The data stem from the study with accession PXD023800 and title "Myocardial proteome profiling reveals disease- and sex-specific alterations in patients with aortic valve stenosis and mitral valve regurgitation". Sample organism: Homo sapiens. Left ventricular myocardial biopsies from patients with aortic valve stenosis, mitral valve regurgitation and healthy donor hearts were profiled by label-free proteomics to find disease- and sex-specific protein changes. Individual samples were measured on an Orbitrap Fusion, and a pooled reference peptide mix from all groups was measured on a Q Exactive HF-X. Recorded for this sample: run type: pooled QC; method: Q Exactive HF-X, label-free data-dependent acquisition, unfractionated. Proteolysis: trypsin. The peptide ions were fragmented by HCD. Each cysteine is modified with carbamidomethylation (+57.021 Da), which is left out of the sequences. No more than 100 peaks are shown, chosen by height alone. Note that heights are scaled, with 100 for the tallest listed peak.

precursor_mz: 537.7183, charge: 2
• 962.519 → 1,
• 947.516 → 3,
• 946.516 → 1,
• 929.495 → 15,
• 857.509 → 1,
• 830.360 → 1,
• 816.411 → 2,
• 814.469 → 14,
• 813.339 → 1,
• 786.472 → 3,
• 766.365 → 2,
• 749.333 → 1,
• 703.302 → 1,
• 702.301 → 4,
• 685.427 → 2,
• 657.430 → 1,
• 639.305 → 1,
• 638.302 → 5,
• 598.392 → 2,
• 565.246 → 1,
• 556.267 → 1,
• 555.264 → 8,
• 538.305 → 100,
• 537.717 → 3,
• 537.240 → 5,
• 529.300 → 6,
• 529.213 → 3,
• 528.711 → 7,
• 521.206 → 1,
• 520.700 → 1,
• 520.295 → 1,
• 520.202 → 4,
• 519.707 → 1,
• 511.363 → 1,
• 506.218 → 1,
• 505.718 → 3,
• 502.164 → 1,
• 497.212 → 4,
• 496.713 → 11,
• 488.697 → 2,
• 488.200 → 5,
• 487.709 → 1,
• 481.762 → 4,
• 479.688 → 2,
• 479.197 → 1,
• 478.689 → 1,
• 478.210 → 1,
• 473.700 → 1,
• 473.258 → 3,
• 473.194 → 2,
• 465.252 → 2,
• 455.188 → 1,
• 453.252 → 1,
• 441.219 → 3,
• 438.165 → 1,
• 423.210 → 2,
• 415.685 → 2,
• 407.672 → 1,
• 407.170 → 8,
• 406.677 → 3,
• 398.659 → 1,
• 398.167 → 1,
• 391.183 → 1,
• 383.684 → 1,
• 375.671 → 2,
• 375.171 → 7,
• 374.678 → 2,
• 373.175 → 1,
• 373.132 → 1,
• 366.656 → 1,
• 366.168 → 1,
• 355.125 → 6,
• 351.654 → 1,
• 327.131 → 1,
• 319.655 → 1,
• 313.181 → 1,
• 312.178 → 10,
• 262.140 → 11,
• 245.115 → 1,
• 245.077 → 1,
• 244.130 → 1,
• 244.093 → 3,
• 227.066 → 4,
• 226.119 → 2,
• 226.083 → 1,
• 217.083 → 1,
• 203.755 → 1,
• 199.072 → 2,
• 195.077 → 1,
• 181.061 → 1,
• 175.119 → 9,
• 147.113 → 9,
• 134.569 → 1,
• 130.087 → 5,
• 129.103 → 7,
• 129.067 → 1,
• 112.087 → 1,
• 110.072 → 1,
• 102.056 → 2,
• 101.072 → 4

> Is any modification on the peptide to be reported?
Yes, report oxidation on M4.

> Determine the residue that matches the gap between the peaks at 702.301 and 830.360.
Gap of 128.059 observed, consistent with residue mass 128.059 for glutamine (Q).

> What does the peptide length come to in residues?
Peptide length = 8 residues.

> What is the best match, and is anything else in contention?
{"EDQM(ox)NEHR": "99%"}

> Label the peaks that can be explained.
175.12  y1
312.18  y2
441.22  y3
555.26  y4
702.30  y5
351.65  y5++
830.36  y6
415.69  y6++
473.19  y7++
245.08  b2
373.13  b3
423.21  y3-H2O
638.30  y5-CH4SO
319.66  y5-CH4SO++
766.37  y6-CH4SO
813.34  y6-NH3
383.68  y6-CH4SO++
406.68  y6-H2O++
407.17  y6-NH3++
227.07  b2-H2O
355.13  b3-H2O
502.16  b4-H2O
102.06  a1
217.08  a2
505.72  p-CH4SO++
528.71  p-H2O++
537.72  p++
101.07  imm Q
110.07  imm H
112.09  imm R-NH3
313.18  y2 isotope
407.67  y6-NH3++ isotope
473.70  y7++ isotope
506.22  p-CH4SO++ isotope
529.21  p-H2O++ isotope
556.27  y4 isotope
639.31  y5-CH4SO isotope
703.30  y5 isotope

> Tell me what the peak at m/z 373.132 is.
The peak at m/z 373.132 comes from b3, that is, the first 3 residues (EDQ), charge 1+.

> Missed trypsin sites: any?
Zero.

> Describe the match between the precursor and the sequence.
By calculation the m/z is 537.7171, which means an error of +2.3 ppm.